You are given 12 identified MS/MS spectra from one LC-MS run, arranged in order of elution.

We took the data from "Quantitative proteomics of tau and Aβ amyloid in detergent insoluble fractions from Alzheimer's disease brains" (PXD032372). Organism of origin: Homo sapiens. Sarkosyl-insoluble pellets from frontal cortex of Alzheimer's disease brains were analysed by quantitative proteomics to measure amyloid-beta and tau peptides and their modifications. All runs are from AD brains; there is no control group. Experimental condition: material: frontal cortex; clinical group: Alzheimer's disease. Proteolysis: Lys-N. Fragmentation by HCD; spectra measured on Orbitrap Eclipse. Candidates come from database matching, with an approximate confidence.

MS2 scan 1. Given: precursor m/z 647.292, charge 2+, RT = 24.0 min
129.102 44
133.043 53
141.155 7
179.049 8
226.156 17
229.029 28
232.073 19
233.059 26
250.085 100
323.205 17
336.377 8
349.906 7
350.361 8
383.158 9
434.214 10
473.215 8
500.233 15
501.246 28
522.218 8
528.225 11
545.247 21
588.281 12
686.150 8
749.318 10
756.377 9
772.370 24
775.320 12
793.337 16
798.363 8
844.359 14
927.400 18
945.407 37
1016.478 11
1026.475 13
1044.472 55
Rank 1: KDDYPSSPPKC(cam)
Conf.: 0.90
Calculated monoisotopic mass: 1292.5707 Da; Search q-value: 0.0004; Source protein: SUMO-conjugating enzyme UBC9 (UBE2I, P63279)
Peaks accounted for: y1 (179.049); y4 (501.246); y5 (588.281); y7 (772.370); b4 (522.218); b7 (793.337); b7-H2O (775.320); imm(C(cam)) (133.043)

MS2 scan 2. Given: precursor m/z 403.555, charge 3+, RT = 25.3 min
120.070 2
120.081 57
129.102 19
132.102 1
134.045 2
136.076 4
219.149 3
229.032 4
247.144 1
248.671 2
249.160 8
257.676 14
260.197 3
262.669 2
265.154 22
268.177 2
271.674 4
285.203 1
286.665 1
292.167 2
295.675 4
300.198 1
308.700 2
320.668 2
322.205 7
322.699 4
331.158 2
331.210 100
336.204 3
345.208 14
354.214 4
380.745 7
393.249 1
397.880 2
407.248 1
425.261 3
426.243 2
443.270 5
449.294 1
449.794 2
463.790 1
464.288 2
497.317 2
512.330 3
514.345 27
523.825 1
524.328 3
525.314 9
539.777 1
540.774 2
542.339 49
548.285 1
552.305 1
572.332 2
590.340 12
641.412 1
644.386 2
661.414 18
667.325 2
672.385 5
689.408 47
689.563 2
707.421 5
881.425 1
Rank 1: KAKDVDEYKL
Conf.: 0.90
Calculated monoisotopic mass: 1207.6449 Da; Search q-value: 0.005; Source protein: PH and SEC7 domain-containing protein 3 (PSD3, Q9NYI0)
Peaks accounted for: y1 (132.102); y2 (260.197); y4 (552.305); y5 (667.325); y7 (881.425); y9++ (540.774); b4 (443.270); b5 (542.339); b4-NH3 (426.243); b5-H2O (524.328); b6-NH3++ (320.668); precursor-NH3+++ (397.880); imm(Y) (136.076)

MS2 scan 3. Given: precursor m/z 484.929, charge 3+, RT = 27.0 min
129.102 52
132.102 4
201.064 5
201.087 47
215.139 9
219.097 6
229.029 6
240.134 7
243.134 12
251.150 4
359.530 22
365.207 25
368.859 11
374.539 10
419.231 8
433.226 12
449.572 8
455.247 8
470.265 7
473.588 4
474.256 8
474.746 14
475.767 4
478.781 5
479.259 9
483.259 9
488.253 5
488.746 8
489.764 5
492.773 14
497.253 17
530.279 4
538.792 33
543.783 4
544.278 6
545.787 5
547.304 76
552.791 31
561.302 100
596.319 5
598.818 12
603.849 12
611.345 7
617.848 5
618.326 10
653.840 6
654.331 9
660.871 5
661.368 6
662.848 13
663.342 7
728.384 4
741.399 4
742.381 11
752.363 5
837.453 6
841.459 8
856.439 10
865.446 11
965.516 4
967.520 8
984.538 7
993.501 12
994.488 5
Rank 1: KQLQVRC(cam)AHIEA
Conf.: 0.90
Calculated monoisotopic mass: 1451.7667 Da; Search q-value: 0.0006; Source protein: Nucleosome assembly protein 1-like 4 (NAP1L4, Q99733)
Peaks accounted for: y2 (219.097); y10++ (598.818); y11++ (662.848); b8 (984.538); b8++ (492.773); b9++ (561.302); b10++ (617.848); y2-H2O (201.087); y11-H2O++ (653.840); y11-NH3++ (654.331); b2-NH3 (240.134); b8-NH3 (967.520); b9-NH3++ (552.791); precursor-NH3+++ (479.259)

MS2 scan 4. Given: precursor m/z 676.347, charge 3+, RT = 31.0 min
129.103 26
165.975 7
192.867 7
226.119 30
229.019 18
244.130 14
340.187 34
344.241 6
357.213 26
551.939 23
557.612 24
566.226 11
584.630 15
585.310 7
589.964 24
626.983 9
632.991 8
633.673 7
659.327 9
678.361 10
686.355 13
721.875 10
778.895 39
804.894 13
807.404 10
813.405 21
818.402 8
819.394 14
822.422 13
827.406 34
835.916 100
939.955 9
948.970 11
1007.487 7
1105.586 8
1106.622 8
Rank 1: KRTYEEGLKHEANNPQL
Conf.: 0.90
Calculated monoisotopic mass: 2026.0232 Da; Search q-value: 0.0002; Source protein: Stress-induced-phosphoprotein 1 (STIP1, P31948)
Peaks accounted for: y3 (357.213); b5 (678.361); b6 (807.404); b11++ (686.355); b12++ (721.875); b13++ (778.895); b14++ (835.916); y3-NH3 (340.187); b14-NH3++ (827.406); b16-NH3++ (939.955); int(PQ) (226.119)

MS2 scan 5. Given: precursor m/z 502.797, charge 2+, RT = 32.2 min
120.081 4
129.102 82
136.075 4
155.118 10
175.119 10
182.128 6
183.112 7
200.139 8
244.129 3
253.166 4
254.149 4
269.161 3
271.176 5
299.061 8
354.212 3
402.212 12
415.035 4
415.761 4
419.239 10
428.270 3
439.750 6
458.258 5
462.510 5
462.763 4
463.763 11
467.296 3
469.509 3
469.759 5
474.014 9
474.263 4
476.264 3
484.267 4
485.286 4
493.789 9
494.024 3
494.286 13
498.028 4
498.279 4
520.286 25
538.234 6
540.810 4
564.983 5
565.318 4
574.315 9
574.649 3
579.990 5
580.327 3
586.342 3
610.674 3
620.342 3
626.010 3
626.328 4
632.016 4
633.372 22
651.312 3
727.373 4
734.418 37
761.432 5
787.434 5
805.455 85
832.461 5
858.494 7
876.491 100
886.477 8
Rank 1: KAATITPFR
Conf.: 0.99
Calculated monoisotopic mass: 1003.5815 Da; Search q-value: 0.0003; Source protein: NAD(P) transhydrogenase, mitochondrial (NNT, Q13423)
Peaks accounted for: y1 (175.119); y3 (419.239); y4 (520.286); y5 (633.372); y6 (734.418); y7 (805.455); y8 (876.491); b2 (200.139); b3 (271.176); y3-NH3 (402.212); b2-H2O (182.128); b2-NH3 (183.112); b3-H2O (253.166); b3-NH3 (254.149); b4-H2O (354.212); b5-H2O (467.296); precursor-H2O++ (493.789); precursor-NH3++ (494.286); int(AAT) (244.129); imm(F) (120.081)
Likely co-fragmented peptide: KM(ox)FDLETNEHVK, charge 3, m/z 502.91; its peaks: b4 (538.234); y5 (626.328); b5 (651.312); y6 (727.373)

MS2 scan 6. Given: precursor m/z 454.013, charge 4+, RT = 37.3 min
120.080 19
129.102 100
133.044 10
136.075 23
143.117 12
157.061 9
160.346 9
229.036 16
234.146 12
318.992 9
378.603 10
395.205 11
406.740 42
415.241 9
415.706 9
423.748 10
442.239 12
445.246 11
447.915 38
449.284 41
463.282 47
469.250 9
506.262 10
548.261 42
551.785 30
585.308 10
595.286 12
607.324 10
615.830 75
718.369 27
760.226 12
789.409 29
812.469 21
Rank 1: KVVARSGNIVAGIANESK
Conf.: 0.90
Calculated monoisotopic mass: 1812.0217 Da; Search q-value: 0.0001; Source protein: GMP synthase [glutamine-hydrolyzing] (GMPS, P49915)
Peaks accounted for: y2 (234.146); y5 (548.261); y7 (718.369); y8 (789.409); y8++ (395.205); b8 (812.469); b8++ (406.740); b9++ (463.282); y1-H2O (129.102)

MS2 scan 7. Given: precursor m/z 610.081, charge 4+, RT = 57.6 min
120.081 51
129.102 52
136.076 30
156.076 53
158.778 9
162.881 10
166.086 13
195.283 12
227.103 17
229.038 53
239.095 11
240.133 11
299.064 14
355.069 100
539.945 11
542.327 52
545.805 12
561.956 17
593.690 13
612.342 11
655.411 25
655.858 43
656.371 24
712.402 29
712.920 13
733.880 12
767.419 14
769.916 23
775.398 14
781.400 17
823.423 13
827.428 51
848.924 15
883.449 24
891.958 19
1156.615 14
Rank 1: KQVSVLEDDLSQTRAIKEQLH
Conf.: 0.90
Calculated monoisotopic mass: 2436.2973 Da; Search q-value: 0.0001; Source protein: Nuclear distribution protein nudE-like 1 (NDEL1, Q9GZM8)
Peaks accounted for: y1 (156.076); y10++ (612.342); y11++ (655.858); y12++ (712.402); y13++ (769.916); y14++ (827.428); b5 (542.327); b6 (655.411); b2-NH3 (240.133); b2-H2O++ (120.081); b7-NH3 (767.419)

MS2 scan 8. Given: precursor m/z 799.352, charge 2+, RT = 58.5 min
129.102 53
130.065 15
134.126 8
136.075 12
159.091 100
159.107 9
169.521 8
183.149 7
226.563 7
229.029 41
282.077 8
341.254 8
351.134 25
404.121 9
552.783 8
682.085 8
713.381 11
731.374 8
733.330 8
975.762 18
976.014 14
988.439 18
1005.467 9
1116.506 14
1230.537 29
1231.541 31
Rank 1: KVLNEEC(cam)DQNWY
Conf.: 0.90
Calculated monoisotopic mass: 1596.6879 Da; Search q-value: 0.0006; Source protein: Growth factor receptor-bound protein 2 (GRB2, P62993)
Peaks accounted for: b3 (341.254); b6 (713.381); b8 (988.439); b9 (1116.506); b10 (1230.537); int(C(cam)DQ) (404.121); imm(Y) (136.075); imm(W) (159.091); b10 isotope (1231.541)

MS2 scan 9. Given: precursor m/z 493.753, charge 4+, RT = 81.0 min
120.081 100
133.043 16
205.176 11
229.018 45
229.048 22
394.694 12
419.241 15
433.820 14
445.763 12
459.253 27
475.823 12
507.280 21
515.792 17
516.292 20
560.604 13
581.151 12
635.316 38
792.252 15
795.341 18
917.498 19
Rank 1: KRPPSGFFLFC(cam)SEFRP
Conf.: 0.90
Calculated monoisotopic mass: 1970.9825 Da; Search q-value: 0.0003; Source protein: High mobility group protein B3 (HMGB3, O15347)
Peaks accounted for: y3 (419.241); y5 (635.316); y6 (795.341); b8 (917.498); b8++ (459.253); b9++ (515.792); b9-NH3++ (507.280); imm(F) (120.081); imm(C(cam)) (133.043); b9++ isotope (516.292)

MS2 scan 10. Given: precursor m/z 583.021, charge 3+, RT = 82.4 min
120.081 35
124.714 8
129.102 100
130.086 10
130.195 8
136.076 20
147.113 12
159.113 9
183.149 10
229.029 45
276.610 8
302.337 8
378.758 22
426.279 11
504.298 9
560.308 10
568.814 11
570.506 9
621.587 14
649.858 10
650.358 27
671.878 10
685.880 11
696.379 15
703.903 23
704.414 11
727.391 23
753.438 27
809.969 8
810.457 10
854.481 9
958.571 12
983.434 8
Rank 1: KLVSFTLSDLRAVGLK
Conf.: 0.90
Calculated monoisotopic mass: 1746.0404 Da; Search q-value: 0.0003; Source protein: E3 ubiquitin-protein ligase HECW2 (HECW2, Q9P2P5)
Peaks accounted for: y1 (147.113); y3++ (159.113); y7++ (378.758); y9 (958.571); y13++ (703.903); y14++ (753.438); y15++ (809.969); y1-H2O (129.102); y1-NH3 (130.086); imm(F) (120.081)

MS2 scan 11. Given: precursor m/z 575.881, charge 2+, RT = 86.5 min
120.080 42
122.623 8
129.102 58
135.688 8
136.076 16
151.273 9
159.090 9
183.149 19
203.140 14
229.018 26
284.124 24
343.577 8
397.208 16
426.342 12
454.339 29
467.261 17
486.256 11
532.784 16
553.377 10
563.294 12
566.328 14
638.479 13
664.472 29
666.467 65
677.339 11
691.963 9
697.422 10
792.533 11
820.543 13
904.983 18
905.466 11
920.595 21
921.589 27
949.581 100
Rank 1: KILVPIQQVL
Conf.: 0.90
Calculated monoisotopic mass: 1149.7485 Da; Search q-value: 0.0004; Source protein: Heat shock 70 kDa protein 13 (HSPA13, P48723)
Peaks accounted for: y6 (697.422); b4 (454.339); b6 (664.472); b7 (792.533); b8 (920.595); a4 (426.342)

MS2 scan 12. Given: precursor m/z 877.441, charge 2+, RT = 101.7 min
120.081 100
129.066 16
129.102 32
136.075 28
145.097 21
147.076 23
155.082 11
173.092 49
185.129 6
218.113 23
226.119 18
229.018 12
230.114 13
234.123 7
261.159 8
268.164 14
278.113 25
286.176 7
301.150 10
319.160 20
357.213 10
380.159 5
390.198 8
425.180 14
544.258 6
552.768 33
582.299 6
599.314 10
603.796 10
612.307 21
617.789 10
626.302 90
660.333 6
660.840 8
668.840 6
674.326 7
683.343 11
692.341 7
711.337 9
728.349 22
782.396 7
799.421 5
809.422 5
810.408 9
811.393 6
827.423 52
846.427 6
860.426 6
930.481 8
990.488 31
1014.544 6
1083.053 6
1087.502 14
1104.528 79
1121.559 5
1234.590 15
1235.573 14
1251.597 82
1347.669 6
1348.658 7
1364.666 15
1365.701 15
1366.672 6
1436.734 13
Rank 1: KDINQEVYNFLATAGA
Conf.: 0.99
Calculated monoisotopic mass: 1752.8683 Da; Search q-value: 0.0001; Source protein: Aconitate hydratase, mitochondrial (ACO2, Q99798)
Peaks accounted for: y2 (147.076); y3 (218.113); y4 (319.160); y5 (390.198); b3 (357.213); b5 (599.314); b6 (728.349); b7 (827.423); b8 (990.488); b9 (1104.528); b9++ (552.768); b10 (1251.597); b10++ (626.302); y2-H2O (129.066); y4-H2O (301.150); b2-H2O (226.119); b9-NH3 (1087.502); b9-NH3++ (544.258); b10-NH3++ (617.789); b11-NH3++ (674.326); int(AT-CO) (145.097); int(AT-H2O) (155.082); int(AT) (173.092); int(LA) (185.129); int(TAG) (230.114); int(FL) (261.159); int(LAT-H2O) (268.164); int(YN) (278.113); int(LAT) (286.176); int(YNF) (425.180); imm(F) (120.081); imm(Y) (136.075)